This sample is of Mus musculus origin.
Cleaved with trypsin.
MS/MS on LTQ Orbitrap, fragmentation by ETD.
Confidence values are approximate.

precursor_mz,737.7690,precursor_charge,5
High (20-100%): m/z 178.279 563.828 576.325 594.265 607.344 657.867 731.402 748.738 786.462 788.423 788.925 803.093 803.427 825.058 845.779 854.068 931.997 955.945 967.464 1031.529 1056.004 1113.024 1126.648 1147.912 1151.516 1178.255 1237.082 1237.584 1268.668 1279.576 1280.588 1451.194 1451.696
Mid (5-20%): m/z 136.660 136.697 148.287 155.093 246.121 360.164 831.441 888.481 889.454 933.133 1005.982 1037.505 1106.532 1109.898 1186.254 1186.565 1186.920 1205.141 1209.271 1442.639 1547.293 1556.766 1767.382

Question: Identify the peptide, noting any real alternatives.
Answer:
  HAGPPVLPRPSSTFNTVSRPQYQDM(ox)VPVAYNDK [confident]

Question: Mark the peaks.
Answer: 786.462 (c8), 845.779 (c23+++), 967.464 (z25+++), 803.427 (c22+++ M+1), 931.997 (c18++), 731.402 (c14++), 607.344 (c12++), 1113.024 (z19++), 1237.584 (z21++ M+1), 1151.516 (z10), 563.828 (c11++), 594.265 (z5), 788.925 (c15++ M+1), 788.423 (c15++), 1031.529 (c28+++), 1126.648 (c11), 1280.588 (z22++), 576.325 (c6), 803.093 (c22+++), 1056.004 (z18++), 657.867 (c13++), 748.738 (c21+++), 854.068 (z22+++), 1237.082 (z21++), 825.058 (z21+++), 1279.576 (z11), 955.945 (z16++), 1037.505 (z27+++), 1442.639 (z12), 933.133 (c25+++), 155.093 (c1), 360.164 (z3), 1186.565 (z20++), 888.481 (c17++), 889.454 (z8), 246.121 (z2)